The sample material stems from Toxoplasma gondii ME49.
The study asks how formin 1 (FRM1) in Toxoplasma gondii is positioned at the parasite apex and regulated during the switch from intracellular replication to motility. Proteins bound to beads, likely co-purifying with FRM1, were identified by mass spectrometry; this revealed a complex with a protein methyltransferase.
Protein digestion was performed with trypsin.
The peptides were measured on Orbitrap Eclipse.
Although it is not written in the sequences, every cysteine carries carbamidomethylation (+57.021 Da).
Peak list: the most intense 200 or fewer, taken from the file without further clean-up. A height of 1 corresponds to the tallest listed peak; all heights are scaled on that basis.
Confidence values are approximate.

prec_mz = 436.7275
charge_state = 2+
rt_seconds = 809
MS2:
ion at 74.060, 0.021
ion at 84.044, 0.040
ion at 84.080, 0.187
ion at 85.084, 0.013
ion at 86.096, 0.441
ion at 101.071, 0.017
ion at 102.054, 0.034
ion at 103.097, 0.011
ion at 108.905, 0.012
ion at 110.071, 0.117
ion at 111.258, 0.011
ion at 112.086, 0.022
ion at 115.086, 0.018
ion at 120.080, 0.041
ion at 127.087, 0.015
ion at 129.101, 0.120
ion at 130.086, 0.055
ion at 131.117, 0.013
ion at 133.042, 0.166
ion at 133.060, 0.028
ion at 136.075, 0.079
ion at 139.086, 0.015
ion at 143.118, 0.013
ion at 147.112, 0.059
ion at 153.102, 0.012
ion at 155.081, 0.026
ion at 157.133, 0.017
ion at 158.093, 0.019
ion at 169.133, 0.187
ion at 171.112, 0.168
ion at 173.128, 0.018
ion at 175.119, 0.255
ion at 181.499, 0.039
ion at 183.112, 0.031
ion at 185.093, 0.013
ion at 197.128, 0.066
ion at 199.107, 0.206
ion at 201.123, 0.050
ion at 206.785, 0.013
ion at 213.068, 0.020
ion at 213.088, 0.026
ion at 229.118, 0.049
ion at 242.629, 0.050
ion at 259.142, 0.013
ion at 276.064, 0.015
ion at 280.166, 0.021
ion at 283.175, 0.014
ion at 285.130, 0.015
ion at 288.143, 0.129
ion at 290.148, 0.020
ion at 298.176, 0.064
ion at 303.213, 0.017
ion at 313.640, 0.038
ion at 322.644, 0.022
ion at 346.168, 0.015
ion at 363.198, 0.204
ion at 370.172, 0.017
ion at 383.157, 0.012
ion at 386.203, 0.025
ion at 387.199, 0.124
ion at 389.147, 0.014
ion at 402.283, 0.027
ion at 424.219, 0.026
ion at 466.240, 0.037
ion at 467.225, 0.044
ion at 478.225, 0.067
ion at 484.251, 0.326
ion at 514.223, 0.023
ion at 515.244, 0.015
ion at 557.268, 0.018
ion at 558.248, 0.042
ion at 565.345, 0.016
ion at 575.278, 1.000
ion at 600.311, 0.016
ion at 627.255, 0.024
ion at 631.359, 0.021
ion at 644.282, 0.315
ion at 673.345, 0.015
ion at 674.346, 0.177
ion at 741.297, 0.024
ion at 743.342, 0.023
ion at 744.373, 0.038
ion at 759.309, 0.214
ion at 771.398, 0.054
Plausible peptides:
1) TPVPDSTR (near certain)
Mods: none; Chemical formula: C36H61N11O14; Calculated mass: 871.4399 Da; Precursor error: +0.6 ppm; Cleavages seen: 6 of 7; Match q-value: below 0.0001; Protein match: Uncharacterized protein (TGME49_232800, S8EZP4); Order not shown by the fragments: S6-T7
Matched peaks: [(74.060, "a1"), (112.086, "immonium R-NH3"), (158.093, "y1-NH3"), (169.133, "internal PV-CO"), (171.112, "a2"), (175.119, "y1"), (185.093, "internal PD-CO"), (197.128, "internal PV"), (199.107, "b2"), (213.088, "internal PD"), (259.142, "y2-NH3"), (280.166, "b3-H2O"), (288.143, "y5++"), (298.176, "b3"), (346.168, "y3-NH3"), (363.198, "y3"), (386.203, "y7++"), (478.225, "y4"), (557.268, "y5-H2O"), (558.248, "y5-NH3"), (575.278, "y5"), (674.346, "y6"), (771.398, "y7")]
Looks chimeric with: IDCPPDR, 2+, precursor 436.70. Ions: b2 229.118, y2 290.148, y3 387.199, b3 389.147, y4 484.251, y5 644.282, y6 759.309